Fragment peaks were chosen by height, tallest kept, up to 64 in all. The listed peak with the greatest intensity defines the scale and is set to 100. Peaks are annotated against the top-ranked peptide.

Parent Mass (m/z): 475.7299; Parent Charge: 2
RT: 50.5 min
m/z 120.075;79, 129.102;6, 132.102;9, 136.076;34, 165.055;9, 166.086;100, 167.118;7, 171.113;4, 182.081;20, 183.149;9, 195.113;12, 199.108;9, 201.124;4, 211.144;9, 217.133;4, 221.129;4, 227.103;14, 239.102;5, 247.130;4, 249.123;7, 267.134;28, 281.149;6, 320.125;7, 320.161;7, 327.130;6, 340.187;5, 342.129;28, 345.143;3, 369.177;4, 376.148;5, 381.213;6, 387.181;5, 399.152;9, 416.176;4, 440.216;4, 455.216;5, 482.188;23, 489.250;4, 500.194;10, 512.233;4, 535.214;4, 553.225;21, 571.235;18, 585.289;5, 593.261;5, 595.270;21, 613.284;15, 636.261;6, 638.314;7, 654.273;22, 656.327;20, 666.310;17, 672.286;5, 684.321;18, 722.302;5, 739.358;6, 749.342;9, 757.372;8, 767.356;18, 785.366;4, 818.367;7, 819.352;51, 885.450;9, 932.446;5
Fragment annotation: 166.086 (y1), 267.134 (y2), 211.144 (b2), 340.187 (b3), 455.216 (b4), 512.233 (b5), 613.284 (b6), 684.321 (b7), 785.366 (b8), 249.123 (y2-H2O), 320.161 (y3-H2O), 593.261 (y6-H2O), 722.302 (y7-H2O), 819.352 (y8-H2O), 595.270 (b6-H2O), 666.310 (b7-H2O), 767.356 (b8-H2O), 183.149 (a2), 585.289 (a6), 656.327 (a7), 757.372 (a8), 342.129 (int PED), 345.143 (int DGTA), 399.152 (int PEDG), 571.235 (int PEDGTA)
Suggested sequence: LPEDGTATF (confident, 99%)
Molecular formula: C42H63N9O16 | Theoretical neutral mass: 949.4393 Da | Bond coverage: 7 of 8 | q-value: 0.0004 | From protein: BLOC-2 complex member HPS3 (HPS3, Q969F9) | Taxon: Homo sapiens | Precursor neutral mass: 949.445 Da | Order not fixed by the main ion series: L1-P2

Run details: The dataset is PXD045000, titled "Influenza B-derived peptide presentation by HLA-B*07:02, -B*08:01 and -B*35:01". Sample from Homo sapiens. Recorded for this sample: strain: C1R.B*35:01; material: B-lymphoblastoid cells; genotype: transfected with HLA-B*35:01; treatment: uninfected; extract: HLA class I peptides immunopurified with W6/32 antibody; fraction: pool 5. Enzyme: none (no digestion step). Acquisition instrument: Q Exactive.